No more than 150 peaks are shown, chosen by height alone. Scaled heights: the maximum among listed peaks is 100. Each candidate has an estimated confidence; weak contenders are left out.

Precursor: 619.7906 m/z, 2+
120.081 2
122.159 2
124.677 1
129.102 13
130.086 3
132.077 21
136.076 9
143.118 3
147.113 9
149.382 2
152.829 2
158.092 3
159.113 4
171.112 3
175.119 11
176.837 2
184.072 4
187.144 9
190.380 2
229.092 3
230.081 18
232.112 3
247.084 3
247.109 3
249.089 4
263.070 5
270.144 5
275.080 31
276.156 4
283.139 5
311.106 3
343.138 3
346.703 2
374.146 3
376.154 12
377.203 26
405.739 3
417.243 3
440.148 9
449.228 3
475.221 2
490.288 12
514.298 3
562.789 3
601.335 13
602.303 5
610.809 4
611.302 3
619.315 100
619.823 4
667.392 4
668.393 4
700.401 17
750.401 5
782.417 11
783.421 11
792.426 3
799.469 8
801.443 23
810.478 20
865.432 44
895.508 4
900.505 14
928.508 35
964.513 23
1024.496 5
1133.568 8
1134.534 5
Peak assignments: y7 865.432 | b2 275.080 | y3 377.203 | y8 964.513 | y8-CH4SO 900.505 | y1-H2O 129.102 | int(DM[Oxidation]I) 376.154 | y4 490.288 | y1 147.113 | y6 750.401 | y2 276.156 | a2 247.084 | y1-NH3 130.086 | b3 374.146 | int(VDM[Oxidation]I) 475.221
Candidate sequences:
#1 NC[Carbamidomethyl]VDM[Oxidation]IITEK: 0.99
Modifications: carbamidomethylation on C2 and oxidation on M5 | Elemental formula: C50H87N13O19S2 | Explained intensity: 31% | Neutral mass: 1237.567 Da | Order taken from the database: N1-C2, M5-I6

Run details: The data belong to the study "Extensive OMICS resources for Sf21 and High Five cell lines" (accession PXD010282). Species listed for the study: Spodoptera frugiperda and Trichoplusia ni. Conditions of this sample: strain: High Five; material: cells; extract: tryptic peptides, high pH reversed-phase prefractionated; method: MaxQuant Andromeda peak list, HCD FTMS. Cleaved with trypsin. Note that fragments of known charge are reported as if singly charged.